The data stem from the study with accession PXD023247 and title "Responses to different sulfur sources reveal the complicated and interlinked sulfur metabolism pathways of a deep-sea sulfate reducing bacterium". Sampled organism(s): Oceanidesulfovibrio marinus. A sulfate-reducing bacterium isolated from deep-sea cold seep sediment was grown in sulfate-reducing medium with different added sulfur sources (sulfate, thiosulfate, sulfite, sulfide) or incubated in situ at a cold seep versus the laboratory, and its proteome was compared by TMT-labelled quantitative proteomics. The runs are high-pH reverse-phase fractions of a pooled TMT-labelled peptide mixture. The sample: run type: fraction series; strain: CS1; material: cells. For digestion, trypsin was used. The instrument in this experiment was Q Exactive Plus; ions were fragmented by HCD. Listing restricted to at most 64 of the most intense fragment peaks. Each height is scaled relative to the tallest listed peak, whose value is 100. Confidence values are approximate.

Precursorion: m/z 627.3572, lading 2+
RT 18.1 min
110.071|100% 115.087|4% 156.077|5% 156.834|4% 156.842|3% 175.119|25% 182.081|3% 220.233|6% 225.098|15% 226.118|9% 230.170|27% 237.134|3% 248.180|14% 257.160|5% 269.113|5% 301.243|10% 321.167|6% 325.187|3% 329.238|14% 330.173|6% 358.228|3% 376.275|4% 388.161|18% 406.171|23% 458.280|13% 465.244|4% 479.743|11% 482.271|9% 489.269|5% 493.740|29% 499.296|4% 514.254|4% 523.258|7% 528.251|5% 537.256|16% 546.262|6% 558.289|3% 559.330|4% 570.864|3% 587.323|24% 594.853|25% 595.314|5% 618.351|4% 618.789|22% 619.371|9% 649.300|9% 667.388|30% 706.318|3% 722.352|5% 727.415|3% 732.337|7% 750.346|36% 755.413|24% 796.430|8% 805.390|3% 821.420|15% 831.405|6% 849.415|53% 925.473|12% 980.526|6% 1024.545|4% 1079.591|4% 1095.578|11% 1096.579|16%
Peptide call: (tmt)-VEEPAPQVR, high
Monoisotopic mass: 1252.6978 Da; Bond coverage: 6 of 8; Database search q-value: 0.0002; Measured neutral mass: 1252.700 Da; Order not shown by the fragments: P4-A5, P6-Q7
Peak assignments: 667.388 y6; 230.170 cleaved tag; 175.119 y1; 587.323 b3; 755.413 b5; 329.238 b1; 458.280 b2; 925.473 y8; 301.243 a1; 482.271 y4-NH3; 796.430 y7; 980.526 b7; 257.160 y2-NH3; 618.351 precursor-H2O²⁺; 559.330 a3; 499.296 y4; 1079.591 b8; 727.415 a5; 325.187 int. PQV